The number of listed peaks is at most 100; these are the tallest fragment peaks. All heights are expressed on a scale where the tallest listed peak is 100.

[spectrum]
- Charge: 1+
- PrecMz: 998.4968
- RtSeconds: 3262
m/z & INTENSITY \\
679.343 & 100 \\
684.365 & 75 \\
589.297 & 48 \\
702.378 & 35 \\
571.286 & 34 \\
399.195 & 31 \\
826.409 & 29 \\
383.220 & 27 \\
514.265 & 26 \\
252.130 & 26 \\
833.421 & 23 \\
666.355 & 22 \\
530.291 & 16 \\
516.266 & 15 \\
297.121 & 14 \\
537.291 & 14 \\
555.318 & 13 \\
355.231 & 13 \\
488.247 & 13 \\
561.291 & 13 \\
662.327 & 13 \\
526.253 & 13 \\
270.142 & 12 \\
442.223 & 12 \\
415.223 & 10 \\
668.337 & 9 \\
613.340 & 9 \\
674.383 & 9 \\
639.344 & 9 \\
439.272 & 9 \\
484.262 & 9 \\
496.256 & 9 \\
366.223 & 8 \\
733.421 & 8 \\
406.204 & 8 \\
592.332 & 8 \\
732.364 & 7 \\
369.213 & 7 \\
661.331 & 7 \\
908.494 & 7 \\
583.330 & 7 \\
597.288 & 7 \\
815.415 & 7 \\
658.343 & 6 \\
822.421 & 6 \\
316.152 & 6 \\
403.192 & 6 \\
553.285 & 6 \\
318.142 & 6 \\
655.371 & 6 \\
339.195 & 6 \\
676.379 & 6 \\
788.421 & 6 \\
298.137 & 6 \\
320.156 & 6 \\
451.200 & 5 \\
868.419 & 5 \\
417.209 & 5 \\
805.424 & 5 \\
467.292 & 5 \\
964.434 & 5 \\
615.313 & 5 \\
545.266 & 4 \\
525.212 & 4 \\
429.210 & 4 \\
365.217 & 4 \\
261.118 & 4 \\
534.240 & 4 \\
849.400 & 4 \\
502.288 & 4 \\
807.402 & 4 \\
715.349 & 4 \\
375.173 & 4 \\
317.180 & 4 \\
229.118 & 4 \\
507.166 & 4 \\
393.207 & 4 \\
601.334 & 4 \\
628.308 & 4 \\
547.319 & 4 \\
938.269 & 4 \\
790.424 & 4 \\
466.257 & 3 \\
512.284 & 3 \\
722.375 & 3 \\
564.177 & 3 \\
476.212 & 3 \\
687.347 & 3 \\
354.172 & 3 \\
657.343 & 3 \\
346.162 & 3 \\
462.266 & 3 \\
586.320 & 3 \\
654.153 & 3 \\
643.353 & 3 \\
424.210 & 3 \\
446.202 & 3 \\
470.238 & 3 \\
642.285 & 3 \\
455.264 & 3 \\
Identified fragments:
- 297.121: y2
- 679.343: y6
- 826.409: y7
- 320.156: b3
- 417.209: b4
- 488.247: b5
- 589.297: b6
- 702.378: b7
- 833.421: b8
- 661.331: y6-H2O
- 399.195: b4-H2O
- 470.238: b5-H2O
- 571.286: b6-H2O
- 684.365: b7-H2O
- 815.415: b8-H2O
- 561.291: a6
- 674.383: a7
- 805.424: a8
- 252.130: int(PAT-H2O)
- 270.142: int(PAT)
- 383.220: int(PATI)
- 514.265: int(PATIM)
Plausible peptides:
1. TAFPATIMF - almost certain, 99%
PTMs: none; Calculated monoisotopic mass: 997.4943 Da; Share of listed intensity explained: 53%; Backbone bonds with an ion: 7 of 8; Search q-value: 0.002; Measured neutral mass: 997.490 Da; Order taken from the database: T1-A2

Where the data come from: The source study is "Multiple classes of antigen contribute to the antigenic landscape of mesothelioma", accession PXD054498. The sample is from Homo sapiens. Recorded for this sample: material: pleural effusion cells; clinical group: epithelioid malignant pleural mesothelioma; extract: HLA class I peptides (W6/32 immunoprecipitation). Proteolytic digestion was not part of the sample preparation. Mass spectrometer: Bruker Daltonics timsTOF series.